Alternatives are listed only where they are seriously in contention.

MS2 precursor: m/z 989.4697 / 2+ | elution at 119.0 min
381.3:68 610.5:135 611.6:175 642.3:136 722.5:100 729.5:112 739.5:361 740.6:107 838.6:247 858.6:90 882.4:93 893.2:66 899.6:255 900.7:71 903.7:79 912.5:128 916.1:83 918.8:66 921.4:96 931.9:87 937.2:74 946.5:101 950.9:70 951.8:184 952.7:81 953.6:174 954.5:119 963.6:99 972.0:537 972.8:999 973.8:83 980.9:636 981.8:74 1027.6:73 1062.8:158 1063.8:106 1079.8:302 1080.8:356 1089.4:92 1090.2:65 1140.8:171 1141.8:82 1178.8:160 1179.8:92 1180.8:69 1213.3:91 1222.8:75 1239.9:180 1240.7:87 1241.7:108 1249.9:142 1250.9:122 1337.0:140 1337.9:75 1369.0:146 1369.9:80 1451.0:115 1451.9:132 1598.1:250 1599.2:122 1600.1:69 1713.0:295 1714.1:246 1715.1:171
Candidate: HQDFNSAVQLVENFC(+57.02)R(+14.02)
Confidence in the match: about even, 45%
Could also be: HQDFNSAVQLVE(+14.02)NFC(+57.02)R (about even, 40%)
The doubt is over which residue is modified.
Source protein: Prothrombin (F2, P00734) | Location: 248-263 | Species: Homo sapiens | Measured neutral mass: 1976.925 Da
Peak annotations for the leading candidate: {"381.3": "b3+", "610.5": "y4+", "722.5": "y5-NH3+", "729.5": "b6+", "739.5": "y5+", "740.6": "y5+ isotope", "838.6": "y6+", "899.6": "b8+", "900.7": "b8+ isotope", "921.4": "y15++", "951.8": "y7+", "952.7": "y7+ isotope", "980.9": "precursor-H2O++", "1027.6": "b9+", "1062.8": "y8-NH3+", "1063.8": "y8-NH3+ isotope", "1079.8": "y8+", "1140.8": "b10+", "1141.8": "b10+ isotope", "1178.8": "y9+", "1179.8": "y9+ isotope", "1222.8": "b11-NH3+", "1239.9": "b11+", "1240.7": "b11+ isotope", "1249.9": "y10+", "1250.9": "y10+ isotope", "1337.0": "y11+", "1337.9": "y11+ isotope", "1369.0": "b12+", "1369.9": "b12+ isotope", "1451.0": "y12+", "1598.1": "y13+", "1599.2": "y13+ isotope", "1713.0": "y14+", "1714.1": "y14+ isotope"}

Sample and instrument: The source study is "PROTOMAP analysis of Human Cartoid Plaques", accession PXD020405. Sample source (organism): Homo sapiens. Experimental condition: material: carotid atherosclerotic plaque tissue; clinical group: carotid atherosclerosis; method: SDS-PAGE in-gel tryptic digest, label-free LC-MS/MS; fraction: gel band 7. The proteins underwent trypsin digestion. Precursors were fragmented using CID. Fragment tolerance: 0.5 m/z.